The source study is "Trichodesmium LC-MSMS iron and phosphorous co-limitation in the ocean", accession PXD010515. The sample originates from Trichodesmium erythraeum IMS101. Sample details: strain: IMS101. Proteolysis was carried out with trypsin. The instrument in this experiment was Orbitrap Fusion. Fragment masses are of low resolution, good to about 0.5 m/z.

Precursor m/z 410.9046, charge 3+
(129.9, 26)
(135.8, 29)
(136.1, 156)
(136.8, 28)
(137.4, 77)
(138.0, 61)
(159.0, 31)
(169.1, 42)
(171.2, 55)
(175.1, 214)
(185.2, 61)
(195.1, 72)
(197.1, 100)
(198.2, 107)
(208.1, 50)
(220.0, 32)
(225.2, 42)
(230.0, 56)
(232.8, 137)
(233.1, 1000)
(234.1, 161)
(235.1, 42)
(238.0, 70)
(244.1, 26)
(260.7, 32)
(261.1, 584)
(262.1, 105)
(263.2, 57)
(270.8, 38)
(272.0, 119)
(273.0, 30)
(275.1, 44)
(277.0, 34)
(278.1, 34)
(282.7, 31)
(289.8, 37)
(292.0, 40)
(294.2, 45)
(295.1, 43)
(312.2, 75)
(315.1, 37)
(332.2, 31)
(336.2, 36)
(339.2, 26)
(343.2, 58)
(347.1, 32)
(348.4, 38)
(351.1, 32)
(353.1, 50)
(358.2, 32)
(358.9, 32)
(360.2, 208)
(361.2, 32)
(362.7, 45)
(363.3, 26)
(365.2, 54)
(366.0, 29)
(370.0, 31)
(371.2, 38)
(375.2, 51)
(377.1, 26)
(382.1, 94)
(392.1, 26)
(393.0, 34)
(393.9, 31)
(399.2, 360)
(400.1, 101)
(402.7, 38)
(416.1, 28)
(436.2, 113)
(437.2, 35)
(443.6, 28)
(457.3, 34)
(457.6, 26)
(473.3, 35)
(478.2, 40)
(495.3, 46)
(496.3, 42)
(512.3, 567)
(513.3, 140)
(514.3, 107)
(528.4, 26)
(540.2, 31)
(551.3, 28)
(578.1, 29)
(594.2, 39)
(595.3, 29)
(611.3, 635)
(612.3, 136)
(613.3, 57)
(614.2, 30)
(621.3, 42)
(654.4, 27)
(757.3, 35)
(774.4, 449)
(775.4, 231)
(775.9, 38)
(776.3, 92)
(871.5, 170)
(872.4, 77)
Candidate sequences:
- FLVPYVLSHR - high, 99%
Mods: none; Mass error: -0.1 ppm; Explained intensity: 59%; Bonds covered: 8 of 9; From protein: ATPase associated with various cellular activities, AAA_3 (Tery_1862, Q114F6); Protein positions: 270-279; Precursor neutral mass: 1229.692 Da
Matched peaks:
y1: 175.1
y2: 312.2
y3: 399.2
y4: 512.3
y5: 611.3
y6: 774.4
y7: 871.5
y7 2+: 436.2
b2: 261.1
b3: 360.2
b4: 457.3
y3-NH3: 382.1
a2: 233.1
a3: 332.2
immonium Y: 136.1
b3 iso1: 361.2
y3 iso1: 400.1
y4 iso1: 513.3
y5 iso1: 612.3
y6 iso1: 775.4
y7 iso1: 872.4